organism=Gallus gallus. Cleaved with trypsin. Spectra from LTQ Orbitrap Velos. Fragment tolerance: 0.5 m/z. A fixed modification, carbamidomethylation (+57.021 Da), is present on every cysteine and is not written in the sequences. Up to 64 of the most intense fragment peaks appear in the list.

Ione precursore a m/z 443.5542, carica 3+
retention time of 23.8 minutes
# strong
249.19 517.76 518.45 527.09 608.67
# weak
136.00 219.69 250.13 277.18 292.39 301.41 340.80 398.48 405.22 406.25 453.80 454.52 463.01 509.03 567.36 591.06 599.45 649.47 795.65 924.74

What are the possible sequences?
IYQEDLEHGPK
How sure: 99%

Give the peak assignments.
y10++	608.67
y9++	527.09
a2	249.19
y9-H2O++	517.76
b2	277.18
y8++	463.01
imm(Y)	136.00
y6++	340.80
y10+++	406.25
y8-H2O++	453.80
y5	567.36
y7++	398.48
y7	795.65
y3	301.41
b5	649.47
y8	924.74

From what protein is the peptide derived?
Alpha-2-macroglobulin like 1 (A2ML1, A0A8V0ZQ48), residues 53 to 63.

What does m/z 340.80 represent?
m/z 340.80 represents y6++, namely the last 6 residues (LEHGPK), charge 2+.

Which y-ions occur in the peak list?
y3, y5, y6, y7, y8, y9 and y10.